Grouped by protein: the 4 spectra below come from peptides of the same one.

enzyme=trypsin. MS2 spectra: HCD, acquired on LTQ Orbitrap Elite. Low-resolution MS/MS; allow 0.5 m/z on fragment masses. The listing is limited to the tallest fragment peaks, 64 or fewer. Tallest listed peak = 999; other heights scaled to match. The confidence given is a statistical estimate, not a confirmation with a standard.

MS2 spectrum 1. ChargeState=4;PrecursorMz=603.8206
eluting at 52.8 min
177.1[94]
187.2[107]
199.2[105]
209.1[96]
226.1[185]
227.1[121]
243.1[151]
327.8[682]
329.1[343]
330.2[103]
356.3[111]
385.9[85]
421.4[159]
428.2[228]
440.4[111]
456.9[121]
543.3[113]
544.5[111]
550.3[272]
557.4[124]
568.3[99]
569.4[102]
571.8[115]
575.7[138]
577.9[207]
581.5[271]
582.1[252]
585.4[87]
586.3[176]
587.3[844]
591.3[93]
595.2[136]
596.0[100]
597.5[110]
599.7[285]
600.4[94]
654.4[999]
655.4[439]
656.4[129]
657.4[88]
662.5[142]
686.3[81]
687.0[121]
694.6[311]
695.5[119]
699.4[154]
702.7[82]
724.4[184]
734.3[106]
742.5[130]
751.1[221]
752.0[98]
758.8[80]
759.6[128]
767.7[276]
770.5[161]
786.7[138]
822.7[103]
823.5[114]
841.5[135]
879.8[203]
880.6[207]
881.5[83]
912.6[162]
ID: NKLEDVAAALGHKGEPQPEVPGR
How sure: 0.99
Fragment annotation: y3+ 329.1, y4+ 428.2, y5+ 557.4, y6+ 654.4, y6++ 327.8, y11++ 597.5, y13++ 694.6, y14++ 751.1, y15++ 786.7, b3+ 356.3, b5+ 600.4, b6+ 699.4, b7+ 770.5, b7++ 385.9, b8+ 841.5, b8++ 421.4, b9+ 912.6, b9++ 456.9, b15++ 767.7, b17+++ 587.3, y6+ iso1 655.4

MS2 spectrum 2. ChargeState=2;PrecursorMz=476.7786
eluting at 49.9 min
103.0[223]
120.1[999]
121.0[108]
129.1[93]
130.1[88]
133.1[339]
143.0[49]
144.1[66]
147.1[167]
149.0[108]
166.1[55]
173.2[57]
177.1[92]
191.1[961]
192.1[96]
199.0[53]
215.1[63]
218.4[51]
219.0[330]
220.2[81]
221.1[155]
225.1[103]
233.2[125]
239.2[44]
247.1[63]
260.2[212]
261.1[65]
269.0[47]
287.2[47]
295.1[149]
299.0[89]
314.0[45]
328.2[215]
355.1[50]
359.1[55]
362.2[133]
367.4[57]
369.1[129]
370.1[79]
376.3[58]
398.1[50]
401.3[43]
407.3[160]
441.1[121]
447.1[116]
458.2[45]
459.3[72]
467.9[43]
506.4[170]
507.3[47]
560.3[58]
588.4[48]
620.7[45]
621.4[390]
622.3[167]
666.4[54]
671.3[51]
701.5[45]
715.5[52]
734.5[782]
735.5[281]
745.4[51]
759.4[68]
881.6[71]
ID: AFLDVFIK
How sure: 0.99
Fragment annotation: y1+ 147.1, y2+ 260.2, y3+ 407.3, y4+ 506.4, y5+ 621.4, y6+ 734.5, y7+ 881.6, b2+ 219.0, b4+ 447.1, y1-H2O+ 129.1, a2+ 191.1, precursor-H2O++ 467.9, immonium F 120.1, y4+ iso1 507.3, y5+ iso1 622.3, y6+ iso1 735.5

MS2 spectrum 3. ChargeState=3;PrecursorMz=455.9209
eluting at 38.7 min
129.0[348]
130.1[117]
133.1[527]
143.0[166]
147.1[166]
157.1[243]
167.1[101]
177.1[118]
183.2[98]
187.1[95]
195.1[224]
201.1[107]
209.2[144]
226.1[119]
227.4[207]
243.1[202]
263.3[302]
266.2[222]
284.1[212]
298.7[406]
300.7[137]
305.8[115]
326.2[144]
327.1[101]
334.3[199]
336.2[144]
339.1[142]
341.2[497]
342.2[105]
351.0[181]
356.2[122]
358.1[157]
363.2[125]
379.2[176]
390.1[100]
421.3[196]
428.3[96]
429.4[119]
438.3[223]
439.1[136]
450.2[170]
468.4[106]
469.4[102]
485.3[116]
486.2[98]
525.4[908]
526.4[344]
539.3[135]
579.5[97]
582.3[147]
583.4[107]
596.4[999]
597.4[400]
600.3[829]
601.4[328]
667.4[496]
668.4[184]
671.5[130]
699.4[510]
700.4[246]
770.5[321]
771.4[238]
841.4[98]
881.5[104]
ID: NKLEDVAAALGHK
How sure: 0.99
Fragment annotation: y1+ 147.1, y2+ 284.1, y3+ 341.2, y5+ 525.4, y5++ 263.3, y6+ 596.4, y6++ 298.7, y7+ 667.4, y7++ 334.3, y9+ 881.5, b3+ 356.2, b4+ 485.3, b5+ 600.3, b5++ 300.7, b6+ 699.4, b7+ 770.5, b8+ 841.4, b8++ 421.3, y1-H2O+ 129.0, y2-H2O+ 266.2, b2-NH3+ 226.1, b5-H2O+ 582.3, b2+ or b4++ 243.1, precursor-H2O+++ 450.2, y5+ iso1 526.4, y6+ iso1 597.4, b5+ iso1 601.4, y7+ iso1 668.4, b6+ iso1 700.4

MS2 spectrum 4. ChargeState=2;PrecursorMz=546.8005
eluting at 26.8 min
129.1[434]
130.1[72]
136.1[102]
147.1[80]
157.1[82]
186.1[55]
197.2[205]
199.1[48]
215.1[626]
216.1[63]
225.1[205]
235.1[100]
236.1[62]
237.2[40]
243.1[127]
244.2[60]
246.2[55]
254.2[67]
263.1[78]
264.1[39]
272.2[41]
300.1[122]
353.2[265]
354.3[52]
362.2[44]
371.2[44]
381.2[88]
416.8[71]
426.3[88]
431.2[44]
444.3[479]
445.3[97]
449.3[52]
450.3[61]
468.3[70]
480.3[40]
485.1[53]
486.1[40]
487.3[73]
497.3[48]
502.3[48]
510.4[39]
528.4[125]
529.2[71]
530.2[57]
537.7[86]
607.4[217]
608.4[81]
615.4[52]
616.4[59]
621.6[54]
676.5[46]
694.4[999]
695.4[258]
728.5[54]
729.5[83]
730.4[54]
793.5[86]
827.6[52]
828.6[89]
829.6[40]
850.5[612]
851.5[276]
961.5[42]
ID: ELGVSYPTVK
How sure: 0.99
Fragment annotation: y1+ 147.1, y2+ 246.2, y4+ 444.3, y5+ 607.4, y6+ 694.4, y7+ 793.5, y8+ 850.5, b2+ 243.1, b3+ 300.1, y1-H2O+ 129.1, y4-H2O+ 426.3, y6-H2O+ 676.5, b2-H2O+ 225.1, b4-H2O+ 381.2, b5-H2O+ 468.3, b7-H2O+ 728.5, a2+ 215.1, a3+ 272.2, a4+ 371.2, precursor-H2O++ 537.7, immonium Y 136.1, y4+ iso1 445.3, y5+ iso1 608.4, y6+ iso1 695.4, y8+ iso1 851.5

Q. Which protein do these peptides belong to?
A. DUF2089 domain-containing protein (Ccel_0253, B8I560, Ruminiclostridium cellulolyticum).

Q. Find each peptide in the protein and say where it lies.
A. AFLDVFIK (48-55), ELGVSYPTVK (66-75), NKLEDVAAALGHK (76-88), NKLEDVAAALGHKGEPQPEVPGR (76-98).

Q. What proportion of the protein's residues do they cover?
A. Coverage = 41/122 residues = 34%.